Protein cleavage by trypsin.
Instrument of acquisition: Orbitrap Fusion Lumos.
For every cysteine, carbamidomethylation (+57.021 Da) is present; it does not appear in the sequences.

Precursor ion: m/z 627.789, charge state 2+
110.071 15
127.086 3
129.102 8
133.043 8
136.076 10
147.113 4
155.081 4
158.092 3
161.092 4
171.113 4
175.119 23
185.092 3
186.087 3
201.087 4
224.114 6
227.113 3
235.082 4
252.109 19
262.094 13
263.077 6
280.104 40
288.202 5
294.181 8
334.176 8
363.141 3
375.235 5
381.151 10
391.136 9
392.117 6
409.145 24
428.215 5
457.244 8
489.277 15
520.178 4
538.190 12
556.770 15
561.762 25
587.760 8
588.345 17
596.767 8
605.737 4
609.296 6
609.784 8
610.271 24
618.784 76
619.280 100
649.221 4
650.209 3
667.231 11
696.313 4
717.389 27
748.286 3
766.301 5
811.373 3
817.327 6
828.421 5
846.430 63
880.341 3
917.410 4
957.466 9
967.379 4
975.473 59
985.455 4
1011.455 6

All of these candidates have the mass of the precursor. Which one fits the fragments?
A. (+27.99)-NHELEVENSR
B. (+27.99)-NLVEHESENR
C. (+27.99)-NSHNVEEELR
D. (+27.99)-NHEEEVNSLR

Result: D, (+27.99)-NHEEEVNSLR. For the b and y ions, the match counts are 6 for A, 2 for B, 4 for C and 16 for D.

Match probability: 0.90
Interpreted peaks: 175.119 is y1 +R, 288.202 is y2 +L, 375.235 is y3 +S, 489.277 is y4 +N, 588.345 is y5 +V, 717.389 is y6 +E, 846.430 is y7 +E, 975.473 is y8 +E, 556.770 is y9(2+) +H, 280.104 is b2 +(+27.99)-NH, 409.145 is b3 +E, 538.190 is b4 +E, 667.231 is b5 +E, 766.301 is b6 +V, 880.341 is b7 +N, 967.379 is b8 +S, 158.092 is y1-17, 828.421 is y7-18, 957.466 is y8-18, 262.094 is b2-18, 263.077 is b2-17, 391.136 is b3-18, 392.117 is b3-17, 520.178 is b4-18, 649.221 is b5-18, 650.209 is b5-17, 748.286 is b6-18, 252.109 is a2, 381.151 is a3, 618.784 is parent-18(2+), 619.280 is parent-17(2+), 110.071 is imm(H)